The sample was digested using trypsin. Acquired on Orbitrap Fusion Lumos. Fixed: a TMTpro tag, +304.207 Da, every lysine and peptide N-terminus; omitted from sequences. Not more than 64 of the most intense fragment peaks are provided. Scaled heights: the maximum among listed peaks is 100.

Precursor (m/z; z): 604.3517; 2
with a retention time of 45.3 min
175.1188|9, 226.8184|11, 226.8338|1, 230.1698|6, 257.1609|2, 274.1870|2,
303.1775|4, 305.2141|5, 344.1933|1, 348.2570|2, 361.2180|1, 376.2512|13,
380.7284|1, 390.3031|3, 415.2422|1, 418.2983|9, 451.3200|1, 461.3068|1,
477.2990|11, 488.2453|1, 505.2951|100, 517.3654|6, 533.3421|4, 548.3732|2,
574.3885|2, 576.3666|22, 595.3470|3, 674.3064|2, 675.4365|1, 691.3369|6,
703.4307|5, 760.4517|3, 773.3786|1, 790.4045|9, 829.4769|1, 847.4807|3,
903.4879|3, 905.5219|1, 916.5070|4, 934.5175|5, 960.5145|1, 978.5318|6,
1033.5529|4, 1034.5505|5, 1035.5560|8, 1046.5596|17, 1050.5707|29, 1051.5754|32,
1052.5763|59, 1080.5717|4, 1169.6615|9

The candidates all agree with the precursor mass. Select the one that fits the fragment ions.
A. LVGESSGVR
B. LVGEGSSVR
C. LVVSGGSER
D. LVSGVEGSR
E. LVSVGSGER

B, namely LVGEGSSVR. How many b and y ions does each candidate match? 9 for A, 12 for B, 5 for C, 5 for D and 5 for E.

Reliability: 0.99
Fragment matches:
175.1188,y1
274.1870,y2
361.2180,y3
691.3369,y7
790.4045,y8
418.2983,b1
517.3654,b2
574.3885,b3
703.4307,b4
760.4517,b5
847.4807,b6
934.5175,b7
257.1609,y2-NH3
344.1933,y3-NH3
488.2453,y5-NH3
674.3064,y7-NH3
773.3786,y8-NH3
829.4769,b6-H2O
916.5070,b7-H2O
390.3031,a1
675.4365,a4
595.3470,parent-H2O++
305.2141,tag ion